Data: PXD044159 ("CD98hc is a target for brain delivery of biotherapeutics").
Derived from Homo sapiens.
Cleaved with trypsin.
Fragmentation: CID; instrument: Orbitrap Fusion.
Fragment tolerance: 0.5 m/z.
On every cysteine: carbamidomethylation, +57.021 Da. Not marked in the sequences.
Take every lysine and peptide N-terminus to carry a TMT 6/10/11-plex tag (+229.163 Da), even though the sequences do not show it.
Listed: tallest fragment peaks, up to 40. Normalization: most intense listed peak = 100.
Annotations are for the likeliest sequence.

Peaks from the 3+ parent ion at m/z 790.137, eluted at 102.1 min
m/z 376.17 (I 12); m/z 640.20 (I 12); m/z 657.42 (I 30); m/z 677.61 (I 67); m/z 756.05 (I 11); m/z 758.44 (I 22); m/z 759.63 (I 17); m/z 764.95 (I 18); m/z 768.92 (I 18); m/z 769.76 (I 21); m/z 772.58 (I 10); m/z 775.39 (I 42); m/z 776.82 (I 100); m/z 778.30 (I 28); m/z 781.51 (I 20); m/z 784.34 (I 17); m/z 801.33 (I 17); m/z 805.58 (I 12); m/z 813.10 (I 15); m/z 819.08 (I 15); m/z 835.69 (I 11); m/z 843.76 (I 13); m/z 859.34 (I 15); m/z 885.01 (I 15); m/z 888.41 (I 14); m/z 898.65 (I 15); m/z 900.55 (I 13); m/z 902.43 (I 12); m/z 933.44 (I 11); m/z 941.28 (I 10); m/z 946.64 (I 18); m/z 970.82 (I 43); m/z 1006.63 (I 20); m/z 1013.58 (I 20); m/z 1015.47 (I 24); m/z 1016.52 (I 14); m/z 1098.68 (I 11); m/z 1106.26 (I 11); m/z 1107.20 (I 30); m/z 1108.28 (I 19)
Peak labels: y1 = 376.17 | b4-NH3 = 657.42 | y10 2+ = 677.61 | b12 2+ = 772.58 | precursor-H2O 3+ = 784.34 | y14 2+ = 898.65 | b6 = 900.55 | y7 = 1013.58 | b7 = 1015.47 | b7 isotope = 1016.52
Likeliest peptide: QTNTIIDVQISTPRPVK
P(correct): 90%
Alternative assignments: none in contention
Elemental formula: C99[13C]8H184N26[15N]2O31 | Intensity explained: 26% | Backbone bonds with an ion: 6 of 16 | Source protein: Vascular endothelial growth factor receptor 1 (FLT1, P17948) | Residues the ladder does not order: Q1-N3, T4-I6, V8-I10, S11-T12, P13-V16